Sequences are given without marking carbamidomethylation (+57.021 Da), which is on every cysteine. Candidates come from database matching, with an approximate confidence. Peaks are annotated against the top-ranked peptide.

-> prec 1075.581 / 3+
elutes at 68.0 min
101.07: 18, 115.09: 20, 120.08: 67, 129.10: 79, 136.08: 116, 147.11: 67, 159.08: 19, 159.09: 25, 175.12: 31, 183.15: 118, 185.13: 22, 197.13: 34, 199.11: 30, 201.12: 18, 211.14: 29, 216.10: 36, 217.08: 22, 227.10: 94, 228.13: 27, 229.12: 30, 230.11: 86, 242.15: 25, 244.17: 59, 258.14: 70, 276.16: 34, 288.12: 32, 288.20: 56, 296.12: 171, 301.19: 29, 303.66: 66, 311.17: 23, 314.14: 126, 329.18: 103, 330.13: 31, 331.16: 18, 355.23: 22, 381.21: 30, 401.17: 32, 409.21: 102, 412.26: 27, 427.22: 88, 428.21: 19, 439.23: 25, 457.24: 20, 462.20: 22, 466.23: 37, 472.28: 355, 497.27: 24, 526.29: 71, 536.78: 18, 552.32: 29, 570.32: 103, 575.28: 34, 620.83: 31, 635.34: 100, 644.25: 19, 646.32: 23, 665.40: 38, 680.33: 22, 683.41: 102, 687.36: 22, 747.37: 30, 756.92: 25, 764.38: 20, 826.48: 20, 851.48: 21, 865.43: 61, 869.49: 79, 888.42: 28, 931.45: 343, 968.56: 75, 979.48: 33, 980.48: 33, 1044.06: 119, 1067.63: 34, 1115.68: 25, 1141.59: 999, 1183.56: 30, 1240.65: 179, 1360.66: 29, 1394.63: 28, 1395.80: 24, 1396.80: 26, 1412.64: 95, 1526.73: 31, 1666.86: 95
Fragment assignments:
| m/z | ion |
|---|---|
| 175.12 | y1 +R |
| 288.20 | y2 +I |
| 747.37 | y6 |
| 931.45 | y8 +PS |
| 466.23 | y8 2+ |
| 1141.59 | y10 +PI |
| 1240.65 | y11 +V |
| 620.83 | y11 2+ |
| 1666.86 | y15 |
| 159.08 | b2 +SA |
| 230.11 | b3 +A |
| 329.18 | b4 +V |
| 457.24 | b5 +Q |
| 570.32 | b6 +L |
| 683.41 | b7 +I |
| 869.49 | b8 +W |
| 968.56 | b9 +V |
| 1067.63 | b10 +V |
| 1395.80 | b13 +SQL |
| 311.17 | b4-H2O |
| 439.23 | b5-H2O |
| 552.32 | b6-H2O |
| 665.40 | b7-H2O |
| 851.48 | b8-H2O |
| 301.19 | a4 |
| 183.15 | PI-CO internal |
| 197.13 | VP internal |
| 199.11 | PE-CO internal |
| 201.12 | SI internal |
| 211.14 | PI internal |
| 216.10 | SQ internal |
| 217.08 | ES internal |
| 227.10 | PE internal |
| 228.13 | VQ internal |
| 242.15 | QL internal |
| 296.12 | PES-H2O internal |
| 314.14 | PES internal |
| 355.23 | QLI internal |
| 412.26 | AVQL internal |
| 427.22 | PESI internal |
| 526.29 | PESIV internal |
| 644.25 | PSSNEE internal |
| 101.07 | immonium Q |
| 136.08 | immonium Y |
| 159.09 | immonium W |
| 1396.80 | b13 M+1 |
Match: SAAVQLIWVVSQLYPESIVPIPSSNEEIR
Confidence: 0.99
Modified residues: none | Formula: C147H234N36O45 | Calculated monoisotopic mass: 3223.7129 Da | Matched intensity: 66% | Cleavages seen: 17 of 28 | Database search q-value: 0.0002 | Stretches of unproven order: S1-A2, S11-L13, P15-I18, P20-I21, P22-S23, S24-E27

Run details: Sample conditions: material: SDS-PAGE gel band of immunoprecipitate; treatment: immunoprecipitation with monoclonal antibody; extract: antibody pull-down, in-gel digest. The peptides come from proteins digested with trypsin. Precursor fragmentation: HCD.